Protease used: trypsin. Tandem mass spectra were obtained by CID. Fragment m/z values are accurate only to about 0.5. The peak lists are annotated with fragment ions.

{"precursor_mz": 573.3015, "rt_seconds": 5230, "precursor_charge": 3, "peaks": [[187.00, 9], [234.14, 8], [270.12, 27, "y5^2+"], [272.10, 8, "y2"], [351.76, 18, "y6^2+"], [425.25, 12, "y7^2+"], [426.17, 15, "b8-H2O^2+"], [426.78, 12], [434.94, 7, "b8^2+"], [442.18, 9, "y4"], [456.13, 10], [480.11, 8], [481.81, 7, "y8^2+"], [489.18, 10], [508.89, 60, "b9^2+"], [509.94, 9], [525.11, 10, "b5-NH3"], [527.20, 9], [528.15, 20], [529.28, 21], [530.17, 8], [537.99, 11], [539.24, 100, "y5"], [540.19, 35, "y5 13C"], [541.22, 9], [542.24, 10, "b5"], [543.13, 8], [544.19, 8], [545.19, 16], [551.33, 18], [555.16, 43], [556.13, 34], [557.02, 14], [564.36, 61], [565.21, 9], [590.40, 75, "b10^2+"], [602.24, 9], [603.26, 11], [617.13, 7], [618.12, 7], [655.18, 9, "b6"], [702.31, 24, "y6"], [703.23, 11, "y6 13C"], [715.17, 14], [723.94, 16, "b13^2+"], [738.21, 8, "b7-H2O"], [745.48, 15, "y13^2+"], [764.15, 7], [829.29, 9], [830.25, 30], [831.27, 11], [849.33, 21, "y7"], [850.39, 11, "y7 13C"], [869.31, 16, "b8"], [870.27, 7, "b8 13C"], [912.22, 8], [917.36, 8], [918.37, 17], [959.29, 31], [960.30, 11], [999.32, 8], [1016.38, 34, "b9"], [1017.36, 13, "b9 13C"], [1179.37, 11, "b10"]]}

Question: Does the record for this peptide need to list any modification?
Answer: No.

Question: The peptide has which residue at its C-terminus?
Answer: Arginine (R)

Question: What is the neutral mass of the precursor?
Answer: 1716.883 Da, which is the difference m/z − 1.00728 multiplied by 3.

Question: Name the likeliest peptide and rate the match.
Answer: NNPSELTIFYPAVPR [very strong]

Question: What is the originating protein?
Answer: Putative glycosyltransferase WbbK (wbbK, P37751), residues 194 to 208.